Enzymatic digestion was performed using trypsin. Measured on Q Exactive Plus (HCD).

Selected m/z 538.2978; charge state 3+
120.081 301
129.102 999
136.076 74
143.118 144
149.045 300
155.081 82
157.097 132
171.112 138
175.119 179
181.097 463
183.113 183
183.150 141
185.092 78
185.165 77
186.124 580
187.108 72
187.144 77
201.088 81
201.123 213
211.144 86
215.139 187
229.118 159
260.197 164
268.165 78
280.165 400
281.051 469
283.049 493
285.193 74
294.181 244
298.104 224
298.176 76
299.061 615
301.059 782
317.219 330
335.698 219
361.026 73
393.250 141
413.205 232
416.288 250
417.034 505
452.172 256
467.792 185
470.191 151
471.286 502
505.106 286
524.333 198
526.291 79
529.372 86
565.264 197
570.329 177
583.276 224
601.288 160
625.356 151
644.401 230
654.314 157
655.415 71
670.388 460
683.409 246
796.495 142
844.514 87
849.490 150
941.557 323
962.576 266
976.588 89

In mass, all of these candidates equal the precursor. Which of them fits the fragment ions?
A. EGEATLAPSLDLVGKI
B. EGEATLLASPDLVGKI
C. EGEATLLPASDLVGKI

Candidate A: EGEATLAPSLDLVGKI. Match counts for b and y ions: 9 for A, 6 for B and 6 for C.

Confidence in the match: 0.99
Fragment assignments: 260.197 [y2]; 298.104 [b3-H2O]; 317.219 [y3]; 416.288 [y4]; 470.191 [b5-H2O]; 471.286 [y9^2]; 529.372 [y5]; 583.276 [b6-H2O]; 601.288 [b6]; 644.401 [y6]; 654.314 [b7-H2O]; 844.514 [y8]; 941.557 [y9]